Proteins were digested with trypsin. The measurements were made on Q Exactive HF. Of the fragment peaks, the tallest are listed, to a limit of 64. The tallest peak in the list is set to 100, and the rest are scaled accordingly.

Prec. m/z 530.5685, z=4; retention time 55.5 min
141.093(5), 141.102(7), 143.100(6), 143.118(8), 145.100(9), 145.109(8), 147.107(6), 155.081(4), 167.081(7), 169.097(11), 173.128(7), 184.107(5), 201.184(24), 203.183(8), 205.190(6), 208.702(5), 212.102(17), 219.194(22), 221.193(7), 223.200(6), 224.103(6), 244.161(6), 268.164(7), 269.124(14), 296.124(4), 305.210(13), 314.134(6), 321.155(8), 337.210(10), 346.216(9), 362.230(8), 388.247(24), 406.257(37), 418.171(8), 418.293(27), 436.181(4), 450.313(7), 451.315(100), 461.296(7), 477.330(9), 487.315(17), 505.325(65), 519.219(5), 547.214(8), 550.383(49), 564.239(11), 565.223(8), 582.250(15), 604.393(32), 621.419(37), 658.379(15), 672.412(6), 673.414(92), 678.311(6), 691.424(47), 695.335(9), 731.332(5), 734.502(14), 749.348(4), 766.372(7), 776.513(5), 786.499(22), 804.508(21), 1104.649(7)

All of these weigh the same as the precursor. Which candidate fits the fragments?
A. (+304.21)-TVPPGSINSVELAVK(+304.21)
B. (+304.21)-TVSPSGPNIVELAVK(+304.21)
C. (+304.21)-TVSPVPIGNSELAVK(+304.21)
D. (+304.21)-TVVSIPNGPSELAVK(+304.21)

D: (+304.21)-TVVSIPNGPSELAVK(+304.21).

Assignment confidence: confident
Peak identities: y1+ +K(+304.21) = 451.32; y2+ +V = 550.38; y3+ +A = 621.42; y4+ +L = 734.50; y8+ = 1104.65; y10++ +PN = 658.38; b1+ +(+304.21)-T = 406.26; b2+ +V = 505.33; b3+ +V = 604.39; b4+ +S = 691.42; b5+ +I = 804.51; b2-H2O+ = 487.32; b4-H2O+ = 673.41; b5-H2O+ = 786.50; a2+ = 477.33; a5+ = 776.51; internal GP = 155.08; internal PN-CO = 184.11; internal PN = 212.10; internal PNG = 269.12; internal PSE-H2O = 296.12; internal PSE = 314.13; internal PNGPSE = 582.25; intact tag = 305.21